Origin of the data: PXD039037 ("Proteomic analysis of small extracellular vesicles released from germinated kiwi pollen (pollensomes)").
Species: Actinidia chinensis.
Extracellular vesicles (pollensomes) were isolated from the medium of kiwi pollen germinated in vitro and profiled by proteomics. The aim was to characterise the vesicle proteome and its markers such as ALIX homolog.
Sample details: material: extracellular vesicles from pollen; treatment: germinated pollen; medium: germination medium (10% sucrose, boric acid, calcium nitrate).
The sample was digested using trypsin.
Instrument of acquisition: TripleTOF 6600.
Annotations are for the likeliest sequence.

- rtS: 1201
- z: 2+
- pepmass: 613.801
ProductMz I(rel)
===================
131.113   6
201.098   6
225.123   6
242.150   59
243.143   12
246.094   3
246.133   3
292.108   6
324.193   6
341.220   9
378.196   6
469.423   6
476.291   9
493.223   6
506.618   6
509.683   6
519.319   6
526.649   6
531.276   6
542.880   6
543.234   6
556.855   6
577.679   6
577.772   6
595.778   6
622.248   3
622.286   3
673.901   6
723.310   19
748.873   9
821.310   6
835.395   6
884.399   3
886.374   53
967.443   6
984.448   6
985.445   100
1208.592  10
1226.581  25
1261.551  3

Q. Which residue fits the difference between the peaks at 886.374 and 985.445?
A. Observed difference: 99.071. Matching residue: valine (V). Residue mass: 99.068.

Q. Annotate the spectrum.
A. y4 at 378.196, y5 +D at 493.223, y7 +TE at 723.310, y8 +Y at 886.374, y9 +V at 985.445, b2 +LQ at 242.150, b3 +V at 341.220, y9-H2O at 967.443, b2-NH3 at 225.123, b3-NH3 at 324.193, parent at 1226.581

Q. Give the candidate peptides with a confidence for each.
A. LQVYTEDGSSK
Confidence in the match: very strong, 99%

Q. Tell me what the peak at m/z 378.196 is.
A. You are looking at y4 at m/z 378.196, which corresponds to the last 4 residues (GSSK), charge 1+.

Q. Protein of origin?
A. Beta-galactosidase (CEY00_Acc05054, A0A2R6RPE7), residues 586 to 596.